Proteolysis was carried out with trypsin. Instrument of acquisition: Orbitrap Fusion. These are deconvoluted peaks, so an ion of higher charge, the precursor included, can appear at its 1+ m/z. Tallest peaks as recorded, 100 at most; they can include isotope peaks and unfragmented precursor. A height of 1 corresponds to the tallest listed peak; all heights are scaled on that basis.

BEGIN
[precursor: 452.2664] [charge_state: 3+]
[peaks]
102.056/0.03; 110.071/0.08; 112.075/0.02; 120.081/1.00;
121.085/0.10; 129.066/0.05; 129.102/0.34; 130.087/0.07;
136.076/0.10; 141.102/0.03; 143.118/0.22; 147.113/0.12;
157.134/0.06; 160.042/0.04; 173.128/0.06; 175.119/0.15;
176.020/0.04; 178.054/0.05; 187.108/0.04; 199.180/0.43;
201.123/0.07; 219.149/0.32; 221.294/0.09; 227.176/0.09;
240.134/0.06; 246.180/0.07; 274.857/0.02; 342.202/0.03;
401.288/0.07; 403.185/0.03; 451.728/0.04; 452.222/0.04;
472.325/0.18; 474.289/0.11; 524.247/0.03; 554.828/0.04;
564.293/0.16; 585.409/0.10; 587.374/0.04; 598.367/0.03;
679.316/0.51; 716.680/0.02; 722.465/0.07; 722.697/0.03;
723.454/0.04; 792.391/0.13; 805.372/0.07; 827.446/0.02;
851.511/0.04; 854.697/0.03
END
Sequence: FVEKEHLALIR [confident]
Mods: none | Monoisotopic mass: 1353.7769 Da | Intensity explained: 39% | Backbone bonds with an ion: 7 of 10 | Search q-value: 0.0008 | Neutral mass: 1353.777 Da | Order taken from the database: F1-V2, E3-K4
Labelled peaks: {"102.056": "imm(E)", "110.071": "imm(H)", "120.081": "imm(F)", "121.085": "imm(F) M+1", "175.119": "y(1)", "219.149": "a(2)", "401.288": "y(3)", "472.325": "y(4)", "524.247": "int(EKEH)", "554.828": "y(9)++", "585.409": "y(5)", "722.465": "y(6)", "851.511": "y(7)"}